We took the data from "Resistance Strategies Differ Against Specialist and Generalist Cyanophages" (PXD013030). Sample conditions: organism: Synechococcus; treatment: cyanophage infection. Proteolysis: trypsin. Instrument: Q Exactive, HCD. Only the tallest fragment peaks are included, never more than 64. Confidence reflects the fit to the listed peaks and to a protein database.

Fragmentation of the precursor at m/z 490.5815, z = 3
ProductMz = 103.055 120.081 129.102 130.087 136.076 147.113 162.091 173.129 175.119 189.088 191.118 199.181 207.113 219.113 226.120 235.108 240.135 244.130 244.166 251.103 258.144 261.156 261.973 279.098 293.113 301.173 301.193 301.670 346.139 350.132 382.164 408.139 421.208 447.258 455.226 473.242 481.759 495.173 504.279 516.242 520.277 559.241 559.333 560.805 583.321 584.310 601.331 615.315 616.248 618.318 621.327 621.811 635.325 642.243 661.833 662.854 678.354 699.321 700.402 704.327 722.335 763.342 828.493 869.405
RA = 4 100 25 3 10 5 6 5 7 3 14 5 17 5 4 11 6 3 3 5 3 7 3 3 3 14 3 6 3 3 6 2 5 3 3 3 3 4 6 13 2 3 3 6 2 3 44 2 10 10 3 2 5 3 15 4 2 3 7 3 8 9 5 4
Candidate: FSDYEKVPGSVNK, probability 99%
Modifications: none | Elemental formula: C66H100N16O22 | Calculated mass: 1468.7198 Da | Mass error: +1.9 ppm | Explained intensity: 69% | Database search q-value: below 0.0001 | Order taken from the database: Y4-E5, S10-V11
Peak annotations:
* 120.081 = imm. F
* 601.331 = y(6)
* 129.102 = y(1)-H2O
* 207.113 = a(2)
* 661.833 = y(12) 2+
* 301.173 = y(6) 2+
* 235.108 = b(2)
* 618.318 = y(11) 2+
* 136.076 = imm. Y
* 700.402 = y(7)
* 261.156 = y(2)
* 504.279 = y(5)
* 240.135 = internal-EK-H2O
* 560.805 = y(10) 2+
* 147.113 = y(1)
* 421.208 = internal-YEK
* 251.103 = internal-DY-CO
* 828.493 = y(8)
* 495.173 = internal-SDYE
* 869.405 = b(7)
* 130.087 = y(1)-NH3
* 350.132 = b(3)
* 244.130 = y(2)-NH3
* 258.144 = internal-EK
* 279.098 = internal-DY
* 642.243 = b(5)
* 455.226 = internal-PGSVN
* 293.113 = internal-YE
* 584.310 = y(6)-NH3
* 447.258 = y(4)
* 520.277 = internal-YEKV
* 408.139 = internal-DYE
* 583.321 = y(6)-H2O